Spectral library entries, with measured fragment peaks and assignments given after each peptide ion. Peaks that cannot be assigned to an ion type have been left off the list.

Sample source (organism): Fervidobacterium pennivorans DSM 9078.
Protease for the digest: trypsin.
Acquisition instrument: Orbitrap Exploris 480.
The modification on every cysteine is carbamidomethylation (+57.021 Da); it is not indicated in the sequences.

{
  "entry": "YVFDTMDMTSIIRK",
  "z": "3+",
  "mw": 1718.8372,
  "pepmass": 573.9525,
  "peaks": {"120.081": [406, "immonium F"], "129.102": [176, "y1-H2O"], "130.086": [70, "y1-NH3"], "136.076": [999, "immonium Y"], "147.113": [150, "y1"], "235.109": [56, "internal-FD-CO"], "235.144": [420, "a2"], "245.128": [74, "b2-H2O"], "263.103": [99, "internal-FD"], "263.140": [91, "b2"], "348.122": [42, "internal-DTM"], "364.151": [73, "internal-FDT"], "598.310": [43, "y10 2+"], "616.418": [82, "y5"], "717.464": [110, "y6"], "729.358": [46, "y12 2+"], "848.505": [112, "y7"], "963.533": [207, "y8"], "1094.581": [61, "y9"]}
}
Probability: 0.99